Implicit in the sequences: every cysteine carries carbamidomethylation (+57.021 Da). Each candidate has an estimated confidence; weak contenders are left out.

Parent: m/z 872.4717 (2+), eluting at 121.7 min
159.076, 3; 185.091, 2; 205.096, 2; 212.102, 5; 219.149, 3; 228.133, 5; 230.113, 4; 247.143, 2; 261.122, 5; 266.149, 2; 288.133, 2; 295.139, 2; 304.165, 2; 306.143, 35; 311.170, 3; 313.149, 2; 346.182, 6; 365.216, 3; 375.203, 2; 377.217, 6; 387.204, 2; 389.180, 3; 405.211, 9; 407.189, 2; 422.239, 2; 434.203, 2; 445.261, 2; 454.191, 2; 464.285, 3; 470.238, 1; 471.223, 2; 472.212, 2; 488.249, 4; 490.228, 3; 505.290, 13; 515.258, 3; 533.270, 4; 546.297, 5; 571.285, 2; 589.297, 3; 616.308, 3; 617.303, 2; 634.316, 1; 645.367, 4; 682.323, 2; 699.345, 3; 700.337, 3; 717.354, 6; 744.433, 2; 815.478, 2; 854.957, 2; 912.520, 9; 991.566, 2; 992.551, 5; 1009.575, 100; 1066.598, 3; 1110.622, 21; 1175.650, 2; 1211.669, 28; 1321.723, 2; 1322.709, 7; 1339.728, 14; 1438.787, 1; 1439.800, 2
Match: TGFVQTTPPAVVTVGGGR (confidence 99%)
Elemental formula: C77H126N22O24; Precursor mass error: -1.5 ppm; Matched intensity: 85%; Cleavages seen: 12 of 17; Measured neutral mass: 1742.929 Da; Order not shown by the fragments: T1-G2, T13-V14, G15-R18
Peak labels:
346.182 → y4
546.297 → y6
645.367 → y7
744.433 → y8
815.478 → y9
912.520 → y10
1009.575 → y11
505.290 → y11++
1110.622 → y12
1211.669 → y13
1339.728 → y14
1438.787 → y15
159.076 → b2
306.143 → b3
405.211 → b4
533.270 → b5
634.316 → b6
991.566 → y11-H2O
992.551 → y11-NH3
1321.723 → y14-H2O
1322.709 → y14-NH3
288.133 → b3-H2O
387.204 → b4-H2O
515.258 → b5-H2O
616.308 → b6-H2O
717.354 → b7-H2O
377.217 → a4
205.096 → internal GF
212.102 → internal QT-H2O
219.149 → internal FV-CO
228.133 → internal VQ
230.113 → internal QT
247.143 → internal FV
266.149 → internal PPA
304.165 → internal GFV
365.216 → internal PPAV
375.203 → internal FVQ
464.285 → internal PPAVV
1439.800 → y15 isotope

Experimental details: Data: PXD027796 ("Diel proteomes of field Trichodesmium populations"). Hand-picked colonies rinsed in filtered seawater, collected on 0.2 µm filters and flash frozen; SDS protein extraction, tube-gel trypsin digestion; 4 h C18 nanoLC gradient on a Q Exactive HF, MS1 m/z 380-1280, data-dependent acquisition. Recorded for this sample: organism: Trichodesmium; material: colonies of mixed morphology; setting: open ocean surface, subtropical Atlantic; extract: SDS protein extract, tryptic digest. The peptides result from digestion with trypsin. The data come from Q Exactive HF.